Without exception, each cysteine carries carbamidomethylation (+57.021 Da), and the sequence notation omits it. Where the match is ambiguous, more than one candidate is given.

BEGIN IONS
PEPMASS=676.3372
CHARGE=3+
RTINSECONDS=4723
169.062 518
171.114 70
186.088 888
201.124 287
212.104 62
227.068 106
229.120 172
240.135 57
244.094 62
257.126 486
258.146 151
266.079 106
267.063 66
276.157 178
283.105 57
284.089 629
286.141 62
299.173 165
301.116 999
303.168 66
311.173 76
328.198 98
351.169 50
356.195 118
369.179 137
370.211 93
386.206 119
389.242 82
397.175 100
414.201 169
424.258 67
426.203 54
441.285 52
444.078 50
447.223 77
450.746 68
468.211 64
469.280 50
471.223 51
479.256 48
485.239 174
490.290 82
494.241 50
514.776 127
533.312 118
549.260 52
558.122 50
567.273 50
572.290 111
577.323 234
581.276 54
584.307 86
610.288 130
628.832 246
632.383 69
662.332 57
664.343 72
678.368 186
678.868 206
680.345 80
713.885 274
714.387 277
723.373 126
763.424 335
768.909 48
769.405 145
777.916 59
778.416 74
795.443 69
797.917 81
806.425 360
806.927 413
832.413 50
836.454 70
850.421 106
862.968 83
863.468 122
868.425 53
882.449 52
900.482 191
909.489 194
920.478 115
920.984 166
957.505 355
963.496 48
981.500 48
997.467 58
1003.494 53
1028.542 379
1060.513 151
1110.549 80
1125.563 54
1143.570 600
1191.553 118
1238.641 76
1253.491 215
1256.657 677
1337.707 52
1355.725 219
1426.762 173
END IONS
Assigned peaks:
ion	m/z
b2-NH3	169.062
internal-LG	171.114
b2	186.088
internal-DL-CO	201.124
internal-DL	229.120
internal-QD	244.094
y2-H2O	258.146
y2	276.157
b3-H2O	283.105
b3-NH3	284.089
internal-DLG	286.141
b3	301.116
a4	386.206
y3	389.242
b4-NH3	397.175
b4	414.201
y8²⁺	450.746
b5	471.223
y9²⁺	479.256
y4	490.290
y10²⁺	514.776
y11²⁺	572.290
y5	577.323
y12²⁺	628.832
y13²⁺	678.368
y13²⁺ iso1	678.868
y14²⁺	713.885
y14²⁺ iso1	714.387
y7	763.424
y15-H2O²⁺	769.405
y16-H2O²⁺	797.917
y17²⁺	863.468
y8	900.482
y9	957.505
y10	1028.542
y11-H2O	1125.563
y11	1143.570
y12-H2O	1238.641
y12	1256.657
y13-H2O	1337.707
y13	1355.725
y14	1426.762
Leading candidate: GQDLGQ(deam)AVLDAGHSVSTLEK via the M+1 peak (0.90)
Modifications: deamidation on Q6
Molecular formula: C85H140N24O33
Theoretical neutral mass: 2025.0015 Da
Share of listed intensity explained: 62%
From protein: Laminin subunit alpha-5 (LAMA5, O15230)
Location: 2669-2688
Taxon: Homo sapiens
Neutral mass: 2025.990 Da (M+1 peak)

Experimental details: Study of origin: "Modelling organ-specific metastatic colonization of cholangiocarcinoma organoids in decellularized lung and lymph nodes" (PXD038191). Species of origin: Homo sapiens. Sample details: material: decellularized lung tissue. For digestion, trypsin was used. Precursors were fragmented using HCD; instrument: Orbitrap Fusion Lumos.